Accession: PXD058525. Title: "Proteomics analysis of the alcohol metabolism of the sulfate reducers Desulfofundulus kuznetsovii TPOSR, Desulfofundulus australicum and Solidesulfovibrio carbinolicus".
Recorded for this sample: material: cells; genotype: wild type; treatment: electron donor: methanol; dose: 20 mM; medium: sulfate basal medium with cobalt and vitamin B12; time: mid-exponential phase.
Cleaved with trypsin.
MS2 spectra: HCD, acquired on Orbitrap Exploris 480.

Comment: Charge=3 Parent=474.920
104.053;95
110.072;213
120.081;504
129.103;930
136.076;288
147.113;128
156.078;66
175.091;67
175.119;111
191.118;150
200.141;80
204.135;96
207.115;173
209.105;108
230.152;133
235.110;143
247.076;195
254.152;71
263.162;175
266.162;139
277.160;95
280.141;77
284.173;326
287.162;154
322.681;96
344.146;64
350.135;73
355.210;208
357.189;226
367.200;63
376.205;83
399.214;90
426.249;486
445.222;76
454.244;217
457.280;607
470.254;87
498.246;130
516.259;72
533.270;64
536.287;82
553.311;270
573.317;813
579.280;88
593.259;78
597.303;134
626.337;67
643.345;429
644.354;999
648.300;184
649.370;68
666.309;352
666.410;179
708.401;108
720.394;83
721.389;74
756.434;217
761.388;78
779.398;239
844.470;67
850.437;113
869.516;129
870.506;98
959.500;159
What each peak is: 644.354 = y6, 129.103 = y1-18, 573.317 = y5, 120.081 = immonium F, 426.249 = y4, 666.309 = b6, 284.173 = y2, 136.076 = immonium Y, 779.398 = b7, 110.072 = immonium H, 355.210 = y3, 648.300 = b6-18, 207.115 = internal YA-28, 959.500 = y9, 287.162 = y5^2+, 235.110 = internal YA, 266.162 = y2-18, 597.303 = y11^2+, 230.152 = b2, 147.113 = y1, 850.437 = b8, 209.105 = internal AH, 322.681 = y6^2+, 579.280 = b5, 761.388 = b7-18, 280.141 = internal AAH, 350.135 = internal YAD, 844.470 = y8
Candidate: TKYADSLAFAAHK
Posterior probability: 99%
Matched intensity: 60%; Source protein: IMP cyclohydrolase (C3Y92_18775, A0A4P6I548); Neutral mass: 1421.738 Da; Residues whose order the peaks leave open: T1-K2, Y3-A4
Likely interfering peptide: KNNPVLIGEPGVGK [z=3] - 204.135 = y2, 357.189 = b3, 454.244 = b4, 457.280 = y5, 553.311 = b5, 643.345 = y7, 869.516 = y9